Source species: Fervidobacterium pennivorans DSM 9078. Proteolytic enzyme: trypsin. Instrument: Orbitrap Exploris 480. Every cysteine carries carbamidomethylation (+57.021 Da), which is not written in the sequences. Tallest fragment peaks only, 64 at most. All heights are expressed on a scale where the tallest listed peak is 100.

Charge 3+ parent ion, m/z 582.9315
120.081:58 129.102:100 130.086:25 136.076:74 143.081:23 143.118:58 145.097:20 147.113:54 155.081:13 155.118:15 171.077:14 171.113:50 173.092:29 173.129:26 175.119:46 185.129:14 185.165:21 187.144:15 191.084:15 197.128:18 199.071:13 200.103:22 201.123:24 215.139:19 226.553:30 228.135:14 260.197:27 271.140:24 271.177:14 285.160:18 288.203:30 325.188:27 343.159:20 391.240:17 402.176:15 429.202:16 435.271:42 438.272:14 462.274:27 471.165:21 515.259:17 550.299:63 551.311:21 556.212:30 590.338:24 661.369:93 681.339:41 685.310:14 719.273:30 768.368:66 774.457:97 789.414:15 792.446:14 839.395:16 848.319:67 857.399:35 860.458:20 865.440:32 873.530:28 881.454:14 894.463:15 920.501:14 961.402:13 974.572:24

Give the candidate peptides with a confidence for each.
1. ESGYHYEISMDFLR [very strong, 99%]

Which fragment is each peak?
ion	m/z
y1+	175.119
y2+	288.203
y3+	435.271
y4+	550.299
y5+	681.339
y6+	768.368
y7+	881.454
y2-NH3+	271.177
b2-H2O+	199.071
b5-H2O+	556.212
b6-H2O+	719.273
b7-H2O+	848.319
b8-H2O+	961.402
imm. F	120.081
imm. Y	136.076

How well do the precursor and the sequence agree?
Expected m/z 582.9313; deviation +0.4 ppm.